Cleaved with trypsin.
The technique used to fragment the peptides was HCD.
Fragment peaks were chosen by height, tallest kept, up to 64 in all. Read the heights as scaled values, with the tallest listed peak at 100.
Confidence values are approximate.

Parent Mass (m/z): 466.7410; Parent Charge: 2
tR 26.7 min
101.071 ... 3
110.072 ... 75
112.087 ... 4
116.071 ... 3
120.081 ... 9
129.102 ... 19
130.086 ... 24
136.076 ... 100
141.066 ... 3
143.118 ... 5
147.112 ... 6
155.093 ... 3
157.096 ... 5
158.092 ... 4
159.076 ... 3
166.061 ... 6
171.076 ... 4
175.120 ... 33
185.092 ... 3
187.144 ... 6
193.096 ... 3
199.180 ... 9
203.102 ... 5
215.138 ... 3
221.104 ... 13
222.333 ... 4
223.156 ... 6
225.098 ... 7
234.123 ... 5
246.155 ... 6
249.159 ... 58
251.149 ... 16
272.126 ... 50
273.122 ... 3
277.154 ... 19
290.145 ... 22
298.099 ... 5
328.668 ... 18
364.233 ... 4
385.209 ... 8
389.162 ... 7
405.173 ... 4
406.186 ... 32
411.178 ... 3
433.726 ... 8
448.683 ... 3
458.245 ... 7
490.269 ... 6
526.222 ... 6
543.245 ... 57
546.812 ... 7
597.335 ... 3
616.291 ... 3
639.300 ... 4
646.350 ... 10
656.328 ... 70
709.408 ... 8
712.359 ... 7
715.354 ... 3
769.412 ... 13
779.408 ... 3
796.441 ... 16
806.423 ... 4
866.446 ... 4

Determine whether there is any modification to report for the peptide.
Yes, namely carbamidomethylation on C5.

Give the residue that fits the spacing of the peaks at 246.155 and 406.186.
The residue matching the gap of 160.031 is cysteine (C) with carbamidomethylation, residue mass 160.031.

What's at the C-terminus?
R, that is, arginine.

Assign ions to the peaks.
y1 +R (175.120), y2 +A (246.155), y3 +C[+57.0215] (406.186), y4 +H (543.245), y4(2+) (272.126), y5 +L (656.328), y5(2+) (328.668), y6 +L (769.412), y6(2+) (385.209), b2 +YL (277.154), y1-17 (158.092), y3-17 (389.162), y4-17 (526.222), y5-17 (639.300), a2 (249.159), int LH-28 (223.156), int LH (251.149), int HC[+57.0215] (298.099), int LLH (364.233), int LHC[+57.0215] (411.178), immonium H (110.072), immonium R-17 (112.087), immonium Y (136.076)

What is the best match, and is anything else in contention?
YLLHC[+57.0215]AR
Estimated probability: 0.99

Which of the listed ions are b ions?
b2.

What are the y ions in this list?
y1, y2, y3, y4, y5 and y6.